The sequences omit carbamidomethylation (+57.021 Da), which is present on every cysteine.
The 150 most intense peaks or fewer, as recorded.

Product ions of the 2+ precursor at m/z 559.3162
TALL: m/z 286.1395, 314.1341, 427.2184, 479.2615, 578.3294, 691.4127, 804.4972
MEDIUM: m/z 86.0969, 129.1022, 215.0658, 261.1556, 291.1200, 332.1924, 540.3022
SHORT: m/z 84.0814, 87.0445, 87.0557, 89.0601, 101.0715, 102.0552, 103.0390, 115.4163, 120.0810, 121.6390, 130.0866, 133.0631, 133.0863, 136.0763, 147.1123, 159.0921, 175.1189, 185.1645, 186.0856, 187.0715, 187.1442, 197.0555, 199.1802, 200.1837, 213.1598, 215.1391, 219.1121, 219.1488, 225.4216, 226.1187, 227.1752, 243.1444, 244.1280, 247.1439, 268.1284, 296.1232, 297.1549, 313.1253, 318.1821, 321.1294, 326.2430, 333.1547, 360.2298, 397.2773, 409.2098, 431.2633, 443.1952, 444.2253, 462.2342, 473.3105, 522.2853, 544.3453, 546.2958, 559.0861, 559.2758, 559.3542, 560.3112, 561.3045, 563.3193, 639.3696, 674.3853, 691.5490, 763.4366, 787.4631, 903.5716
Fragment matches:
- y1, 147.1123
- y2, 261.1556
- y3, 332.1924
- y4, 479.2615
- y5, 578.3294
- y6, 691.4127
- y7, 804.4972
- y8, 903.5716
- b2, 215.0658
- b3, 314.1341
- b4, 427.2184
- b5, 540.3022
- b6, 639.3696
- y1-H2O, 129.1022
- y1-NH3, 130.0866
- y2-H2O, 243.1444
- y2-NH3, 244.1280
- y4-NH3, 462.2342
- y5-NH3, 561.3045
- y6-NH3, 674.3853
- y7-NH3, 787.4631
- b2-H2O, 197.0555
- b3-H2O, 296.1232
- b4-H2O, 409.2098
- a2, 187.0715
- a3, 286.1395
- int VL-CO, 185.1645
- int AN, 186.0856
- int LL-CO, 199.1802
- int VL, 213.1598
- int FA, 219.1121
- int VF-CO, 219.1488
- int LL, 227.1752
- int VF, 247.1439
- int VFA, 318.1821
- int VLL, 326.2430
- int FAN, 333.1547
- int LVF, 360.2298
- int AVLL, 397.2773
- int LVFA, 431.2633
- int LLVF, 473.3105
- imm(K-NH3), 84.0814
- imm(L/I), 86.0969
- imm(N), 87.0557
- imm(F), 120.0810
- int LL-CO isotope, 200.1837
Candidates:
1. (fo)-DAVLLVFANK (0.90)
PTMs: formylation on the N-terminus; Molecular formula: C52H84N12O15; Bond coverage: 8 of 9; Neutral mass: 1116.618 Da; Order taken from the database: D1-A2

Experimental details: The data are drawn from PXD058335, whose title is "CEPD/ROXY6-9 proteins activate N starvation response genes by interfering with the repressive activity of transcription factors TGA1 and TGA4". Sample: Arabidopsis thaliana. The sample: strain: Col-0; material: root; treatment: biotin 150 µM, 1 h; extract: streptavidin pull-down of biotinylated proteins. The proteins were cleaved with trypsin. Note that the instrument was Q Exactive HF. Note that fragments of known charge are reported as if singly charged.